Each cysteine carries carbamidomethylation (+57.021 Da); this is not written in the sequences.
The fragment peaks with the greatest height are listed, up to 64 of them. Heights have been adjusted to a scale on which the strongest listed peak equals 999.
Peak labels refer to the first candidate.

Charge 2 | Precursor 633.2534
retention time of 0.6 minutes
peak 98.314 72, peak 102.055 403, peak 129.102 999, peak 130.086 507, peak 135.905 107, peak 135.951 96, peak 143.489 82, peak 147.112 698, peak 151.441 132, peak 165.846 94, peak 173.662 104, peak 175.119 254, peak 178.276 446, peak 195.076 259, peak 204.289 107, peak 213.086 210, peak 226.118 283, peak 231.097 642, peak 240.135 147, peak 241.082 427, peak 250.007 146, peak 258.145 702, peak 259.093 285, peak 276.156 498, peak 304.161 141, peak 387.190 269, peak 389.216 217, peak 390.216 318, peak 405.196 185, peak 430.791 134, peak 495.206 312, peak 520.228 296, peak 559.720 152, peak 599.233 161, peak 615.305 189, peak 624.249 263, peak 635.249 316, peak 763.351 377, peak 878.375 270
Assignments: 147.112 y1, 276.156 y2, 405.196 y3, 520.228 y4, 635.249 y5, 763.351 y6, 878.375 y7, 259.093 b2, 129.102 y1-H2O, 130.086 y1-NH3, 258.145 y2-H2O, 387.190 y3-H2O, 495.206 y8-H2O++, 559.720 y9-H2O++, 241.082 b2-H2O, 102.055 a1, 231.097 a2, 624.249 precursor-H2O++
Match: EEEDKDDEEK
How sure: 0.99
Chemical formula: C49H76N12O27 | Monoisotopic mass: 1264.4943 Da | Precursor error: -1.6 ppm | Matched intensity: 67% | Bonds covered: 8 of 9 | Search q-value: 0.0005 | Order taken from the database: none

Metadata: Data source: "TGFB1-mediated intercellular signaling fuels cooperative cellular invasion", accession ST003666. This sample is of Homo sapiens origin. Recorded for this sample: material: conditioned medium; strain: leader subpopulation. Protease: trypsin. Acquisition: HCD on Thermo Orbitrap Fusion Lumos Tribrid.